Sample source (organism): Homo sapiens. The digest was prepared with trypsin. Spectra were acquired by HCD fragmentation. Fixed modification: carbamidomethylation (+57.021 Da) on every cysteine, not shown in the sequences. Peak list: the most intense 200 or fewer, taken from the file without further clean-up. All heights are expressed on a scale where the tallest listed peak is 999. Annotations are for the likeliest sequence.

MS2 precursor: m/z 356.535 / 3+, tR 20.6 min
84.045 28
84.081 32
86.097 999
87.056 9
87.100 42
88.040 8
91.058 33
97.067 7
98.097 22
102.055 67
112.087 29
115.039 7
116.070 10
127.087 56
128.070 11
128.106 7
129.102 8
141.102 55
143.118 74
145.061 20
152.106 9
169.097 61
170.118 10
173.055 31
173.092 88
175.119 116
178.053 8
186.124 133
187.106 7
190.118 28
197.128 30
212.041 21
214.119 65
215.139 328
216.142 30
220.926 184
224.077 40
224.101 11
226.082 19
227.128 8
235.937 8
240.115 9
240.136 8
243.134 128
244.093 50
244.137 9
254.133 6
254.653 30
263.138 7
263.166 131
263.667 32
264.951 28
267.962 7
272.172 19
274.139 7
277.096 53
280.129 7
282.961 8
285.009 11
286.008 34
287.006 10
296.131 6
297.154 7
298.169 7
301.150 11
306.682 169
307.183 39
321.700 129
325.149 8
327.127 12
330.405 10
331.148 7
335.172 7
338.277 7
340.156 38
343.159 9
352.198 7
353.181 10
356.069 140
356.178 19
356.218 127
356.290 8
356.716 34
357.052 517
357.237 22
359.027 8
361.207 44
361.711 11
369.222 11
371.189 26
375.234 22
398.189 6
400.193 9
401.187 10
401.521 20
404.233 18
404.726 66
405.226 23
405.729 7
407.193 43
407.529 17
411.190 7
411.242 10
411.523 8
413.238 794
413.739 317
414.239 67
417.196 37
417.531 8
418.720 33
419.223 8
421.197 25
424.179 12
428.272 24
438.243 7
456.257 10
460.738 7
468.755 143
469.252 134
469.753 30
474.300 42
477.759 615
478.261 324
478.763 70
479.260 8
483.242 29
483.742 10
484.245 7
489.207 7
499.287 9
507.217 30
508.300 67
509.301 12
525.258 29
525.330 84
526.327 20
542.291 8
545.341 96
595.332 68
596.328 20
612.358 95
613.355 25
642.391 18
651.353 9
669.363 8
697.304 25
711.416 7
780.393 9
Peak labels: y1 +R at 175.119; y3 +PR at 428.272; y4 +P at 525.330; y4²⁺ at 263.166; y5 +S at 612.358; y5²⁺ at 306.682; y7²⁺ +NV at 413.238; y8²⁺ +E at 477.759; b2 +LE at 243.134; y3-NH3 at 411.242; y4-NH3 at 508.300; y4-NH3²⁺ at 254.653; y5-NH3 at 595.332; y5-NH3²⁺ at 298.169; y7-H2O²⁺ at 404.233; y7-NH3²⁺ at 404.726; y8-H2O²⁺ at 468.755; b8-H2O²⁺ at 438.243; a2 at 215.139; internal VS-H2O at 169.097; internal NV-CO at 186.124; internal VS at 187.106; internal NV at 214.119; internal EN-H2O at 226.082; internal EN at 244.093; internal NVS at 301.150; internal ENV-H2O at 325.149; internal ENV at 343.159; imm E-H2O at 84.045; imm L/I at 86.097; imm N at 87.056; imm E at 102.055; imm R-NH3 at 112.087; imm L/I+i at 87.100; a2+i at 216.142; b2+i at 244.137; y4²⁺+i at 263.667; y5²⁺+i at 307.183; y7-NH3²⁺+i at 405.226; y7-NH3²⁺+2i at 405.729; y7²⁺+i at 413.739; y7²⁺+2i at 414.239; y8-H2O²⁺+i at 469.252; y8-H2O²⁺+2i at 469.753; y8²⁺+i at 478.261; y8²⁺+2i at 478.763; y8²⁺+3i at 479.260; y4-NH3+i at 509.301
Interpretation: LENVSPPRR, near certain
Molecular formula: C45H78N16O14 | Explained intensity: 65% | Backbone bonds with an ion: 6 of 8 | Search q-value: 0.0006 | Source protein: Fibronectin (FN1, P02751) | Location: 1902-1910 | Organism: Homo sapiens | Neutral mass: 1066.583 Da | Termini: one end was not made by the enzyme | Residues the ladder does not order: N3-V4, P7-R8